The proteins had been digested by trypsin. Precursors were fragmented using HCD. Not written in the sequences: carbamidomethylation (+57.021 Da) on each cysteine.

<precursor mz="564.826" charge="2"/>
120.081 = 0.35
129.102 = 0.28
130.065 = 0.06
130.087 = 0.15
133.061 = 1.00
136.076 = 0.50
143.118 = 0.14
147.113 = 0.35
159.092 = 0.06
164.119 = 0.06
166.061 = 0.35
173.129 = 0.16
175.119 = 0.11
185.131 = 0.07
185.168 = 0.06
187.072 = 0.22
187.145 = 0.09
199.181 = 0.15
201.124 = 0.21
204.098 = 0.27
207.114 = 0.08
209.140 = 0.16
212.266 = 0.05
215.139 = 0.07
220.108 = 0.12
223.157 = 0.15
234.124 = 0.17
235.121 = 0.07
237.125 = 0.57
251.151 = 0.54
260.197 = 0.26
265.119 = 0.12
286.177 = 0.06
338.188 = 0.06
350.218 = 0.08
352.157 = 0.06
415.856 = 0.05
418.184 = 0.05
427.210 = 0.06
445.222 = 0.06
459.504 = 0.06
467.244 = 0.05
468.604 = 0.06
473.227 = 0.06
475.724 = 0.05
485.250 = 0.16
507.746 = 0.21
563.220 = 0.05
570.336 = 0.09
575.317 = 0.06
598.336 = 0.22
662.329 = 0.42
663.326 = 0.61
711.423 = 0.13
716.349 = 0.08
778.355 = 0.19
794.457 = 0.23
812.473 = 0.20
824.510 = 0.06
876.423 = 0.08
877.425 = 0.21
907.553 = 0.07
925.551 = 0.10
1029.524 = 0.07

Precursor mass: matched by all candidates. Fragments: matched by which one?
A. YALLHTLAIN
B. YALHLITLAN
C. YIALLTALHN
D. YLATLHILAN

The answer is YALHLITLAN, option B. Counting the matched b and y ions gives 3 for A, 7 for B, 1 for C and 4 for D.

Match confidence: almost certain
Peak labels:
  133.061 y1
  136.076 Imm-Y
  187.072 y2-NH3
  204.098 y2
  207.114 a2
  286.177 internal TLA
  467.244 b4-H2O
  485.250 b4
  598.336 b5
  711.423 b6
  794.457 b7-H2O
  812.473 b7
  925.551 b8